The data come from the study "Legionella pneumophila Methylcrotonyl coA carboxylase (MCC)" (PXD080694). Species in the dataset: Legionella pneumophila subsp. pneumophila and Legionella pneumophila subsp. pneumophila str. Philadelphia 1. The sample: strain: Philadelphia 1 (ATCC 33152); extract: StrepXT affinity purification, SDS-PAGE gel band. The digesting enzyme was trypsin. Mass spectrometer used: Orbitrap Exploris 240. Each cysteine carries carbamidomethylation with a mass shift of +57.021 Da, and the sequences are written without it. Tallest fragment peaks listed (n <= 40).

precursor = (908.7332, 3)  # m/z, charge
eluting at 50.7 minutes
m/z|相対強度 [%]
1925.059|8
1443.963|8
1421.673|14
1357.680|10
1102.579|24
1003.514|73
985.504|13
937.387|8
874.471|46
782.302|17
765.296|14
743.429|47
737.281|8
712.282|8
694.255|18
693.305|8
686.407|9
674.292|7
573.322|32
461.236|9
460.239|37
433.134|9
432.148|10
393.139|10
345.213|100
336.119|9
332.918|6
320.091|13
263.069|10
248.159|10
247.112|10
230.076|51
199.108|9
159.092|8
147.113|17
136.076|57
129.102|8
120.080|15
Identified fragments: 147.113 = y1 +K | 248.159 = y2 +T | 345.213 = y3 +P | 460.239 = y4 +D | 573.322 = y5 +L | 686.407 = y6 +I | 743.429 = y7 +G | 874.471 = y8 +M | 1003.514 = y9 +E | 1102.579 = y10 +V | 1421.673 = y13 +GDM(ox) | 230.076 = b2 +DN | 393.139 = b3 +Y | 782.302 = b7 | 129.102 = y1-H2O | 985.504 = y9-H2O | 432.148 = b4-H2O | 433.134 = b4-NH3 | 694.255 = b6-NH3 | 199.108 = int. PT | 247.112 = int. M(ox)V | 263.069 = int. DM(ox) | 320.091 = int. GDM(ox) | 336.119 = int. YGD | 120.080 = immonium F | 136.076 = immonium Y
Proposed peptides:
1. DNYGFNAATGEYGDM(ox)VEMGILDPTK (prob. 99%)
PTMs: oxidation on M15
Calculated monoisotopic mass: 2723.1731 Da
Precursor mass error: +1.7 ppm
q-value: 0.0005
Taxon: Legionella pneumophila
Measured neutral mass: 2723.178 Da
Stretches of unproven order: D1-N2, G4-A7, A8-Y12, G13-M15